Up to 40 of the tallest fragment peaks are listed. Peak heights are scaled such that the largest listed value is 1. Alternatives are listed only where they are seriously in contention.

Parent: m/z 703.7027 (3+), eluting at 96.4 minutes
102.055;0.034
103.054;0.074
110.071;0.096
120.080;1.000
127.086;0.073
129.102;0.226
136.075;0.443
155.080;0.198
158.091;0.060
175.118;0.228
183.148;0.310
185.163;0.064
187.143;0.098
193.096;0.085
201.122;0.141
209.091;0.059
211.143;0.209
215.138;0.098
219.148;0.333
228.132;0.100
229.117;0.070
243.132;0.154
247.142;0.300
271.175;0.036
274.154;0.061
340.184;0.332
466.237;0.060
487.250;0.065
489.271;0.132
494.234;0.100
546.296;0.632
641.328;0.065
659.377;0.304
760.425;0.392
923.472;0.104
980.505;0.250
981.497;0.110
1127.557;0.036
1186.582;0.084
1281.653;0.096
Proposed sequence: FVIEPLEPGFGYTLGNSLR
Confidence in the match: probable, 90%
Formula: C99H149N23O28
Precursor error: -3.8 ppm
Protein: DNA-directed RNA polymerase subunit alpha (rpoA, P60312)
Protein positions: 21-39
Taxon: Streptomyces coelicolor
Observed mass: 2108.086 Da
Stretches of unproven order: F1-V2, I3-E4, P5-E7, P8-F10, G11-Y12, G15-L18
Peak annotations: y1 at 175.12; y5 at 546.30; y6 at 659.38; y7 at 760.43; y9 at 980.51; y12 at 1281.65; y12²⁺ at 641.33; b2 at 247.14; b4 at 489.27; y1-NH3 at 158.09; y2-NH3 at 271.18; y17-NH3²⁺ at 923.47; a2 at 219.15; int(PG-CO) at 127.09; int(PG) at 155.08; int(PL-CO) at 183.15; int(TL-CO) at 187.14; int(SL) at 201.12; int(PL) at 211.14; int(TL) at 215.14; int(IE) at 243.13; int(IEP) at 340.18; immonium E at 102.06; immonium F at 120.08; immonium Y at 136.08

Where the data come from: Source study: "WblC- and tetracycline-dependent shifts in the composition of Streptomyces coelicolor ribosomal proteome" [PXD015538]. Biological source: Streptomyces coelicolor A3(2). Sample details: strain: A3(2); material: 70S ribosome fraction; genotype: wild type; treatment: untreated. The protease here was trypsin. Fragmentation: HCD; instrument: Q Exactive.